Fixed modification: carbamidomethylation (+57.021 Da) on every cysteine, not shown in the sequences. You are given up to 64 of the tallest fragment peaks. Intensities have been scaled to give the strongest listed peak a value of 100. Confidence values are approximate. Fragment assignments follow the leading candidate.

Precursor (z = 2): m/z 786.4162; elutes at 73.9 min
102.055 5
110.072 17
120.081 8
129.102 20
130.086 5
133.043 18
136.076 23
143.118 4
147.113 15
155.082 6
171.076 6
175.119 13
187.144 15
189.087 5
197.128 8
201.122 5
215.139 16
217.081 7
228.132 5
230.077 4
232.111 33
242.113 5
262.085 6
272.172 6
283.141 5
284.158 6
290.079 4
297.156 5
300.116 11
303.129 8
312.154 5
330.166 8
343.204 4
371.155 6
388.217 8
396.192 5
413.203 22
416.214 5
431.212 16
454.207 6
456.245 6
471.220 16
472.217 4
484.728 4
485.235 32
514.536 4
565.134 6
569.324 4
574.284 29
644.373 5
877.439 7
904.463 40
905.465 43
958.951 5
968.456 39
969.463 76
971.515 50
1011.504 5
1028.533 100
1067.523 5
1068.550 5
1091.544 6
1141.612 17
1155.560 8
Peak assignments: 175.119: y1 +R, 272.172: y2 +P, 343.204: y3 +A, 644.373: y6 +TSI, 971.515: y9 +PTE, 1028.533: y10 +G, 1141.612: y11 +I, 215.139: b2 +IT, 330.166: b3 +D, 431.212: b4 +T, 197.128: b2-H2O, 312.154: b3-H2O, 413.203: b4-H2O, 1011.504: b10-H2O, 187.144: a2, 102.055: immonium E
Potential peptides:
#1 ITDTIGPTETSIAPR, probability 0.99
Mods: none
Molecular formula: C67H114N18O25
Share of listed intensity explained: 33%
Backbone bonds with an ion: 9 of 14
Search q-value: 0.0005
Protein match: BMP-2-inducible protein kinase (BMP2K, Q9NSY1)
Position in protein: 357-371
Taxon: Homo sapiens
Precursor neutral mass: 1570.818 Da

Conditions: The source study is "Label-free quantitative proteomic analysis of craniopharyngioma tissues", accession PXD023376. Sample source (organism): Homo sapiens. Proteins were cut into peptides with trypsin. Recorded with HCD fragmentation (instrument: Q Exactive Plus).